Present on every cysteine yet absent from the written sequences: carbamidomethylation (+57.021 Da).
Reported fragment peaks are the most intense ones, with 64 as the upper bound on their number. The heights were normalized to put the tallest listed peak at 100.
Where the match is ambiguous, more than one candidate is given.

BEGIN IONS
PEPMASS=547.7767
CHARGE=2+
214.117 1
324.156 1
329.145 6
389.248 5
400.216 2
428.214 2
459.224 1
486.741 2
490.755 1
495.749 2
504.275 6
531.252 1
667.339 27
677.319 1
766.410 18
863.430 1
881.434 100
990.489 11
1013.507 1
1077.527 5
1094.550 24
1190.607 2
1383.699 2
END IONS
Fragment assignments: y2+ +K(hib)R at 389.248, y3+ +D at 504.275, y4+ +Y at 667.339, y5+ +V at 766.410, y6+ +D at 881.434, y7++ +V at 490.755, b2+ +NV at 214.117, b3+ +D at 329.145, b4+ +V at 428.214, y6-H2O+ at 863.430, a4+ at 400.216, parent+ at 1094.550
Best match: NVDVYDK(hib)R
Reliability: 90%
Could also be: -
Modifications: hydroxyisobutyrylation on K7
Monoisotopic mass: 1093.5404 Da
Precursor mass error: -1.4 ppm
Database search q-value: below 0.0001
Protein: Eukaryotic translation initiation factor 4 gamma 2 (Eif4g2, Q62448)
Species: Mus musculus
Precursor neutral mass: 1093.539 Da
Residues the ladder does not order: K7-R8

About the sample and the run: The sample under study is from Mus musculus. Sample details: material: kidney. Digestion of the proteins employed trypsin. Spectra from timsTOF Pro. Charge deconvolution was applied to those fragments whose charge was readable.